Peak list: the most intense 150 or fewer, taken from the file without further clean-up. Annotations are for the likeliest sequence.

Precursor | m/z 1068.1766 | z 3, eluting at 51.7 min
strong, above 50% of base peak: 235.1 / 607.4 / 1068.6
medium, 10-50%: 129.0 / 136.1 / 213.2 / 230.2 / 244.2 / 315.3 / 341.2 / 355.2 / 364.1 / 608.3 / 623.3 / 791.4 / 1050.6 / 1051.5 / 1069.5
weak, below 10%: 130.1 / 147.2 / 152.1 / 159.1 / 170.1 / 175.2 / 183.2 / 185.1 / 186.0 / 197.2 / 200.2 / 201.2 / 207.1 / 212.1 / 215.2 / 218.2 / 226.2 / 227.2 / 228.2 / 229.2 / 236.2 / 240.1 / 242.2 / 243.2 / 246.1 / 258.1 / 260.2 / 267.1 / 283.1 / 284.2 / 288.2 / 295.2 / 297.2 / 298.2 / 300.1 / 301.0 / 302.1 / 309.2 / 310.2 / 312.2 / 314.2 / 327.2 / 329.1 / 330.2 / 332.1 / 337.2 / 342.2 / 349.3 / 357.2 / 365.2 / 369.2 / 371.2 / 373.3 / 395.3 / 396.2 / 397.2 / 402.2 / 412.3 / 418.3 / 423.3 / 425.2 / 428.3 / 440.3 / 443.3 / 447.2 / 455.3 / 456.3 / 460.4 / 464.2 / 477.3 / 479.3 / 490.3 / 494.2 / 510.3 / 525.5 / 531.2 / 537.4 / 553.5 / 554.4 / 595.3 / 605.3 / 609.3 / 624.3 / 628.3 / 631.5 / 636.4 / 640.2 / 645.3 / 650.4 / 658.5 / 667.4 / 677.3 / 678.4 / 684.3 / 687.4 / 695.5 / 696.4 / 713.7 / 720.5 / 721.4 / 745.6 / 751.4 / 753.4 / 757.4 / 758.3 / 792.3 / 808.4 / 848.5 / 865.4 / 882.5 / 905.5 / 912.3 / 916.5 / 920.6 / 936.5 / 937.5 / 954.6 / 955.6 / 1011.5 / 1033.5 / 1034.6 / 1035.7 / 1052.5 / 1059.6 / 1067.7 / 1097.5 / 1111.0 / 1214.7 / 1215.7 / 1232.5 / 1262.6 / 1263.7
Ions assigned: y1 +K 147.2; y2 +P 244.2; y3 +E 373.3; y4 +H 510.3; y5 +P 607.4; y6 +I 720.5; y8 +YA 954.6; b2 +KM 260.2; b3 +Y 423.3; b4 +A 494.2; b5 +E 623.3; b6 +Q 751.4; b7 +G 808.4; b8 +G 865.4; b9 +A 936.5; b10 +N 1050.6; b12 +PD 1262.6; b14^2 +QV 745.6; y1-18 129.0; y2-18 226.2; y3-18 355.2; b2-17 243.2; b10-17 1033.5; y7 or b7-17 791.4; immonium Y 136.1; immonium W 159.1; y5 iso1 608.3; b5 iso1 624.3; y8 iso1 955.6; b10-17 iso1 1034.6; b12 iso1 1263.7
Shortlist:
  KMYAEQGGANPDQVLNMTWNYAIPHEPK 0.99
PTMs: none | Chemical formula: C142H212N38O43S2 | Theoretical neutral mass: 3201.5012 Da | Mass error: +2.1 ppm | Matched intensity: 32% | Cleavages seen: 18 of 27 | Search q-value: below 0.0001 | Order taken from the database: K1-M2, P11-D12, Q13-V14, L15-N20, Y21-A22

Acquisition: This sample is of Escherichia coli origin. Recorded for this sample: material: cell pellet; medium: Mueller-Hinton II broth; time: overnight culture. Peptides were produced with trypsin as the protease. Mass spectrometer: Orbitrap Fusion Lumos. Fragmentation method: HCD. Expect fragment mass errors of up to 0.5 m/z.